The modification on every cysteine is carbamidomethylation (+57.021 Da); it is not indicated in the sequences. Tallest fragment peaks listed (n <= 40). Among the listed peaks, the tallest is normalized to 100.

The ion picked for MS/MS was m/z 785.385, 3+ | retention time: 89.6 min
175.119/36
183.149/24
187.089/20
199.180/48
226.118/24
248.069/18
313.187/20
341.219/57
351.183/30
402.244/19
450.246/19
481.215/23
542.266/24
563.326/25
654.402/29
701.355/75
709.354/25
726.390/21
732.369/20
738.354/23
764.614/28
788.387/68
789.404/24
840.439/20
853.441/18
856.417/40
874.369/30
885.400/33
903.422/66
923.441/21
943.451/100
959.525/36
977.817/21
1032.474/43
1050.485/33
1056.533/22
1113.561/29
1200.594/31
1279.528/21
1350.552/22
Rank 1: AIHQIYNQDASGLSFEELYR (99%)
Molecular formula: C105H156N28O34; Intensity explained: 31%; Protein match: Cullin-3A (CUL3A, Q9ZVH4)
Interpreted peaks:
  175.119 y1
  450.246 b4
  542.266 b9^2+
  563.326 b5
  709.354 y5
  726.390 b6
  840.439 b7
  856.417 y6
  943.451 y7
  1056.533 y8
  1113.561 y9
  1200.594 y10

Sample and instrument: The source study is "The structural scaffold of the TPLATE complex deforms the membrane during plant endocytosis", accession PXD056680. Taxon: Arabidopsis thaliana. Digestion was done with trypsin.